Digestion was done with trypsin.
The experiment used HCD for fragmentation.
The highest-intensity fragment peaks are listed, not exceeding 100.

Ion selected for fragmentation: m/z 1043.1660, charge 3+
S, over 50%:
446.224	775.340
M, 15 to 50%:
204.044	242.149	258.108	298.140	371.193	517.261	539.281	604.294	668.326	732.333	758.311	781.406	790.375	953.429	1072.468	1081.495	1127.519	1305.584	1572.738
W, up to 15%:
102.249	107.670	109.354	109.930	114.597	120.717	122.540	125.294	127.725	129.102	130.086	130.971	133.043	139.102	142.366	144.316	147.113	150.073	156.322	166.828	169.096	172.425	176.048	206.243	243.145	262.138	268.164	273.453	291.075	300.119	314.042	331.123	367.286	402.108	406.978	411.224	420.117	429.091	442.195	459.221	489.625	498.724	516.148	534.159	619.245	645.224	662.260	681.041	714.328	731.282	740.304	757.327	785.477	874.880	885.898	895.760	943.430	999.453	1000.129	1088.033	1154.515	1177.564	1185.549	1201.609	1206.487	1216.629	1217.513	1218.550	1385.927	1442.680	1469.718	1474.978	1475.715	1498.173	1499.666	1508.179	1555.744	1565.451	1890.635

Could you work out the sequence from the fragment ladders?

The 3+ precursor at m/z 1043.1660 corresponds to a neutral mass of 3126.476 Da.

y series, reading in from the C-terminus, initial value water plus a proton (19.018):
y1 147.113: +128.095 = K
y2 262.138: +115.025 = D
y4 446.224: +184.086 = a gap that could be P + S
y5 517.261: +71.037 = A
y6 604.294: +87.033 = S
y7 790.375: +186.081 = W
y8 953.429: +163.054 = Y
y9 1081.495: +128.066 = Q
y10 1218.550: +137.055 = H
y11 1305.584: +87.034 = S
y 1572.738: +267.154 = an unassigned stretch
Between the last y ion and the whole peptide (MH+): 1554.75 = an unassigned stretch

Here is the b series, read from the N-terminus and starting from a proton (1.007):
b1 204.044: +203.037 = C(+57.02) with the terminal +43.01
b2 291.075: +87.031 = S
b3 420.117: +129.042 = E
b4 534.159: +114.042 = N
b5 662.260: +128.101 = K
b6 775.340: +113.080 = L/I
b8 943.430: +168.090 = a gap that could be A + P
b9 1072.468: +129.038 = E
b10 1185.549: +113.081 = L/I
b 1555.744: +370.195 = an unassigned stretch

The steps fix (carb)-C(cam)SENKL<168.090>EL<370.195><267.154>SHQYWSA<184.086>DK, where a mass stands for residues that they leave open. Each L may be isoleucine.

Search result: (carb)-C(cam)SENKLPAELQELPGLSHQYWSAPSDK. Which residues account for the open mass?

PA accounts for the 168.090 gap (calc. 168.090).
QEL accounts for the 370.195 gap (calc. 370.185).
PGL accounts for the 267.154 gap (calc. 267.158).
PS accounts for the 184.086 gap (calc. 184.085).
The peptide's calculated mass is 3126.472 Da.

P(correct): 0.99
Fragment annotation: 147.113 -> y1, 262.138 -> y2, 446.224 -> y4, 517.261 -> y5, 604.294 -> y6, 790.375 -> y7, 953.429 -> y8, 1081.495 -> y9, 1218.550 -> y10, 1305.584 -> y11, 1475.715 -> y13, 1572.738 -> y14, 204.044 -> b1, 291.075 -> b2, 420.117 -> b3, 534.159 -> b4, 662.260 -> b5, 775.340 -> b6, 943.430 -> b8, 1072.468 -> b9, 1185.549 -> b10, 1442.680 -> b12, 1555.744 -> b13, 1088.033 -> b19++, 129.102 -> y1-H2O, 130.086 -> y1-NH3, 402.108 -> b3-H2O, 516.148 -> b4-H2O, 645.224 -> b5-NH3, 757.327 -> b6-H2O, 758.311 -> b6-NH3, 176.048 -> a1, 169.096 -> internal PA, 242.149 -> internal LQ, 243.145 -> internal NK, 258.108 -> internal QE, 268.164 -> internal LPG, 298.140 -> internal PAE, 300.119 -> internal PSD, 331.123 -> internal SEN, 371.193 -> internal ELQ, 411.224 -> internal LPAE, 459.221 -> internal SENK, 539.281 -> internal PAELQ, 668.326 -> internal PAELQE, 133.043 -> imm. C(cam)